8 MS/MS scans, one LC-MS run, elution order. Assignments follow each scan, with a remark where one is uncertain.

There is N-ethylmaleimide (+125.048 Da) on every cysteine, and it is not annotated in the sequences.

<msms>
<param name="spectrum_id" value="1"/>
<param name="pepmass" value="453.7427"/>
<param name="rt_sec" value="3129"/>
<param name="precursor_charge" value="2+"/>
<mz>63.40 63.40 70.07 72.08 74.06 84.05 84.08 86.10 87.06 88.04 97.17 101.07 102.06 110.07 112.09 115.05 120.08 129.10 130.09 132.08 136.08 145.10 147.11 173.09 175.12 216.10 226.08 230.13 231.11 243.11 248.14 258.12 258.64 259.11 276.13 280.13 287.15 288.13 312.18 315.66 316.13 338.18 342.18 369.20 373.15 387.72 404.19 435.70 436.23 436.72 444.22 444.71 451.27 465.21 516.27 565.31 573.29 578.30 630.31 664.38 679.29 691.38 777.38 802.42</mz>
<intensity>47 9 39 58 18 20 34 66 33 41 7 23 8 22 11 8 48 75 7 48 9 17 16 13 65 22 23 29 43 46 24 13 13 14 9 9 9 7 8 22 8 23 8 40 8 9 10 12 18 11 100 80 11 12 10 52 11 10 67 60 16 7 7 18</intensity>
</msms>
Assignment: NQVNIYR - 85%
Share of listed intensity explained: 31%
Backbone bonds with an ion: 5 of 6
Ions assigned:
| m/z | ion |
|---|---|
| 72.08 | immonium V |
| 84.05 | immonium Q-NH3 |
| 86.10 | immonium L/I |
| 87.06 | a1 |
| 101.07 | immonium Q |
| 112.09 | immonium R-NH3 |
| 136.08 | immonium Y |
| 175.12 | y1 |
| 226.08 | b2-NH3 |
| 243.11 | b2 |
| 338.18 | y2 |
| 342.18 | b3 |
| 451.27 | y3 |
| 565.31 | y4 |
| 664.38 | y5 |
Apparently also in the isolation window: QFGGFGHR (2+), giving b2 276.13, y2 312.18, y3 369.20, y4 516.27, y5 573.29, y6 630.31, y7 777.38

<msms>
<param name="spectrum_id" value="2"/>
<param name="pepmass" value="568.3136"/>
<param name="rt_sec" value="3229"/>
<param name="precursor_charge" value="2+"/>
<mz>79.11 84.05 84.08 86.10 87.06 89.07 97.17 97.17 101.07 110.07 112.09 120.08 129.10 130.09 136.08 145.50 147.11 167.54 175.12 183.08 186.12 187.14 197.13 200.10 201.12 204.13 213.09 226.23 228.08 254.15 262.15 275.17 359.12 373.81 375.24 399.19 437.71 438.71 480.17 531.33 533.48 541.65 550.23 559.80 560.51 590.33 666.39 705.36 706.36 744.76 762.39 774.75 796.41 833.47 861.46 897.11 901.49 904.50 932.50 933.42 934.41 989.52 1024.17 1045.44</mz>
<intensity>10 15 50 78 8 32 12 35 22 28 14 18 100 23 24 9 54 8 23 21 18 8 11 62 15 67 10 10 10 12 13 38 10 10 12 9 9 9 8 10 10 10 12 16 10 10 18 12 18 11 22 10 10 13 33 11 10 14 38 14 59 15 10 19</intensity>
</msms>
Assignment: RAVSFSGGVAGK - 85%
Share of listed intensity explained: 40%
Backbone bonds with an ion: 4 of 11
Ions assigned:
| m/z | ion |
|---|---|
| 84.08 | immonium K-NH3 |
| 112.09 | immonium R-NH3 |
| 120.08 | immonium F |
| 129.10 | y1-H2O |
| 130.09 | y1-NH3 |
| 147.11 | y1 |
| 186.12 | y2-H2O |
| 204.13 | y2 |
| 275.17 | y3 |
| 559.80 | parent-NH3 2+ |
| 762.39 | b8 |
| 833.47 | a9 |
| 861.46 | b9 |
| 904.50 | a10 |
| 932.50 | b10 |
| 989.52 | b11 |
Apparently also in the isolation window: AQCDSQLSR (2+), giving y1 175.12, b2 200.10, y2 262.15, y3 375.24, y5 590.33, y6 705.36, y7 933.42

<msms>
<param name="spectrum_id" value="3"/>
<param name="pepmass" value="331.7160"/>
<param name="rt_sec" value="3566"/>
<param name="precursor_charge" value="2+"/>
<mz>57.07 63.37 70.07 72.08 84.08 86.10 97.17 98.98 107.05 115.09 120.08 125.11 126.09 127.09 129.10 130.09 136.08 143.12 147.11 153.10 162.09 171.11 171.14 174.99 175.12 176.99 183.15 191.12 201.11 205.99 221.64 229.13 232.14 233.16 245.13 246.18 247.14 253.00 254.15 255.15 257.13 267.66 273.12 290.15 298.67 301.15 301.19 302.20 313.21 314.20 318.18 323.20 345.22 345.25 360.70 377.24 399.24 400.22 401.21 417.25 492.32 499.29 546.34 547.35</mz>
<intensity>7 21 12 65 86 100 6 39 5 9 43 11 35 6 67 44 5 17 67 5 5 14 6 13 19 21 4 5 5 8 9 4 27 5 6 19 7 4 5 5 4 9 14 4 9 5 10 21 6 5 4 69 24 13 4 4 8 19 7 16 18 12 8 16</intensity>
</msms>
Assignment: not identified

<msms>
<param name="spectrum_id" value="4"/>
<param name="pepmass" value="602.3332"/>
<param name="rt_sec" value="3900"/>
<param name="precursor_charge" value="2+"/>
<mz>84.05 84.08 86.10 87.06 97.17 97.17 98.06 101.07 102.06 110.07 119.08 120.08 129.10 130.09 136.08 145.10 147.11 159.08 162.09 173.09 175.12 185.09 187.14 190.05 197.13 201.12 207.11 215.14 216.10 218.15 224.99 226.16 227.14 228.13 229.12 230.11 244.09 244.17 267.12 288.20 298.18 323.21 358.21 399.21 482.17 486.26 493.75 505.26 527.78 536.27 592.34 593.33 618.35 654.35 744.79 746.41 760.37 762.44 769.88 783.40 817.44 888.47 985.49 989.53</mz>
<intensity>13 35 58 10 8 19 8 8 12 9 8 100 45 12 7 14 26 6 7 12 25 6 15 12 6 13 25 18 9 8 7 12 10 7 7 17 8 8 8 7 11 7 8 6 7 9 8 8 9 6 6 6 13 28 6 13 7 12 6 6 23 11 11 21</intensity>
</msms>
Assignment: LTTAAQIEQTK - 99%
Share of listed intensity explained: 42%
Backbone bonds with an ion: 7 of 10
Protein match: Polycomb group protein Asx (Asx, Q9V727)
Protein's organism: Drosophila melanogaster
Ions assigned:
| m/z | ion |
|---|---|
| 84.05 | immonium E-H2O |
| 84.08 | immonium K-NH3 |
| 86.10 | immonium L/I |
| 101.07 | immonium Q |
| 102.06 | immonium E |
| 129.10 | y1-H2O |
| 130.09 | y1-NH3 |
| 147.11 | y1 |
| 187.14 | a2 |
| 197.13 | b2-H2O |
| 215.14 | b2 |
| 298.18 | b3-H2O |
| 358.21 | y3-H2O |
| 486.26 | y9-H2O 2+ |
| 505.26 | y4 |
| 593.33 | parent-H2O 2+ |
| 618.35 | y5 |
| 746.41 | y6 |
| 817.44 | y7 |
| 888.47 | y8 |
| 989.53 | y9 |

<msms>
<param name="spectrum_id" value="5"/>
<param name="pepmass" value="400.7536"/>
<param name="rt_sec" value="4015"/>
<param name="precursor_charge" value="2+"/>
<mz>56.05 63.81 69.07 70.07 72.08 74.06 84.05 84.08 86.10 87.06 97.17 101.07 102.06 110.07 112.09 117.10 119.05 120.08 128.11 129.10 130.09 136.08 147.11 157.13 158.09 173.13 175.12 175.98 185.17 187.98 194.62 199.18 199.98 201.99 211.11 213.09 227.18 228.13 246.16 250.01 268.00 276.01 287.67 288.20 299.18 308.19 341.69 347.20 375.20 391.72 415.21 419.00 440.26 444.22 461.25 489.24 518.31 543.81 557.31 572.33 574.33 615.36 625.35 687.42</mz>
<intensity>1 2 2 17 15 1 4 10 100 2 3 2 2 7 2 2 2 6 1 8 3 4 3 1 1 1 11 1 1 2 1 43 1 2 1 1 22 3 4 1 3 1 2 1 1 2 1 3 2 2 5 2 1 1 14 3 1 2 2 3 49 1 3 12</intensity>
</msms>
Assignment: ILLNTAR - 95%
Share of listed intensity explained: 66%
Backbone bonds with an ion: 6 of 6
Ions assigned:
| m/z | ion |
|---|---|
| 74.06 | immonium T |
| 86.10 | immonium L/I |
| 87.06 | immonium N |
| 112.09 | immonium R-NH3 |
| 158.09 | y1-NH3 |
| 175.12 | y1 |
| 199.18 | a2 |
| 227.18 | b2 |
| 228.13 | LN internal |
| 246.16 | y2 |
| 287.67 | y5 2+ |
| 347.20 | y3 |
| 444.22 | y4-NH3 |
| 461.25 | y4 |
| 557.31 | y5-NH3 |
| 574.33 | y5 |
| 687.42 | y6 |

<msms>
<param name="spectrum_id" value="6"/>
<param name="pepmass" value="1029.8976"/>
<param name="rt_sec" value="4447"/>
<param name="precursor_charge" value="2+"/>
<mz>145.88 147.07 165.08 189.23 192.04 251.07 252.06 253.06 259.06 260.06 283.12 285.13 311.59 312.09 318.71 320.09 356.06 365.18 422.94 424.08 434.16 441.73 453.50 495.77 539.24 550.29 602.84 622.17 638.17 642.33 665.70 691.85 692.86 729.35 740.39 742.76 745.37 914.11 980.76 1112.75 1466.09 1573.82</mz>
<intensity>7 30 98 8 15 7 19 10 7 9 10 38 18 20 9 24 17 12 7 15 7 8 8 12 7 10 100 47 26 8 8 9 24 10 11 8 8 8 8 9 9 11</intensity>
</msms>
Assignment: no reliable match

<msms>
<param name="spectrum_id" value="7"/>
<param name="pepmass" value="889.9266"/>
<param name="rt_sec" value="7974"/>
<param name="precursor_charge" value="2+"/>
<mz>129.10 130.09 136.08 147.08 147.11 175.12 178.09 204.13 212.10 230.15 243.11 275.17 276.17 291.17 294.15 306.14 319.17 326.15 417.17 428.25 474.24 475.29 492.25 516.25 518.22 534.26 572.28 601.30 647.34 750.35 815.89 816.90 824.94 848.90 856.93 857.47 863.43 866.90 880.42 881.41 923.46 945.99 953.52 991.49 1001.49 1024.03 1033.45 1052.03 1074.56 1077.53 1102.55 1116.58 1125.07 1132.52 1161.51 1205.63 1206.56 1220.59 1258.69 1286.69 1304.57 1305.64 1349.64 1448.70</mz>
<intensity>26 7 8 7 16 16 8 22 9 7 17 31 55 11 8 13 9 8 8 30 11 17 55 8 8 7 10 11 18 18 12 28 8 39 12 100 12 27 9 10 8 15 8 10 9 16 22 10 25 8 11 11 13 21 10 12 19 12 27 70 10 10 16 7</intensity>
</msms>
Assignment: no peptide assigned

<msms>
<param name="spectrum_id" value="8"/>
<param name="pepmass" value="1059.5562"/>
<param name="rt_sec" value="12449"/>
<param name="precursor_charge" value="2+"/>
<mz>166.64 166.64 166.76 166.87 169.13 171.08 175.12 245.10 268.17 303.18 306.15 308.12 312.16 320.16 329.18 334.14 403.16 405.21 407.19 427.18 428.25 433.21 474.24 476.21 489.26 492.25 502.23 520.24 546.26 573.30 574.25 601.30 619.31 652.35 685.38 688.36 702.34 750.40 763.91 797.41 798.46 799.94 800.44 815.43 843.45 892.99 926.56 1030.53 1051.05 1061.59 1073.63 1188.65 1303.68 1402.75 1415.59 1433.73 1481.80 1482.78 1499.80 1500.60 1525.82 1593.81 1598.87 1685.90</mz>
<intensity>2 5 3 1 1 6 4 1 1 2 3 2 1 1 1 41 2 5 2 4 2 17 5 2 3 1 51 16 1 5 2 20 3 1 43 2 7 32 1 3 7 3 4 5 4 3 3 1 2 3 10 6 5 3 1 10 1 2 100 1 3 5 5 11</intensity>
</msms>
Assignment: no peptide assigned

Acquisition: Organism: Drosophila melanogaster. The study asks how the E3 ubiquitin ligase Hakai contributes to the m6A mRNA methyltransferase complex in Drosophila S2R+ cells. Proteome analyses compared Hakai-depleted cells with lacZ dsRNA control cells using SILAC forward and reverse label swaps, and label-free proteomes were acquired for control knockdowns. Sample details: strain: S2R+; material: cells; genotype: control knockdown (lacZ dsRNA). Digestion: trypsin. Measured on Q Exactive Plus (HCD).